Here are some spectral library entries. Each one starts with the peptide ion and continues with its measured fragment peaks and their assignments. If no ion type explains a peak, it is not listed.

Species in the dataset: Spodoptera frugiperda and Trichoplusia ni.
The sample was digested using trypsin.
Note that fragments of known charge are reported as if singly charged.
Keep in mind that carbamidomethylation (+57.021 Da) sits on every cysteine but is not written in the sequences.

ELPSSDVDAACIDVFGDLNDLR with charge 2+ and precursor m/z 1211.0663
120.0811	179	imm. F
157.0972	110	PS-CO internal
158.0922	30	y1-NH3
167.0817	71	PS-H2O internal
175.1192	328	y1
185.0918	197	PS internal
201.1234	36	ID-CO internal
215.1393	244	a2
229.1192	30	ID internal
243.1340	103	b2
254.1138	204	PSS-H2O internal
271.1758	28	y2-NH3
272.1238	78	PSS internal
288.2030	844	y2
387.1510	999	PSSD internal
403.2285	29	y3
417.1614	32	SDVD internal
486.2194	127	PSSDV internal
500.2373	28	y4-NH3
517.2770	41	y4
601.2466	420	PSSDVD internal
630.3588	451	y5
728.3559	30	b7
802.4035	346	y7
949.4723	439	y8
1048.5458	464	y9
1090.0073	33	y20^2
1163.5652	569	y10
1276.6427	172	y11
1436.6849	546	y12
1507.7188	361	y13
1578.7595	251	y14
1693.7610	194	y15
Assignment confidence: confident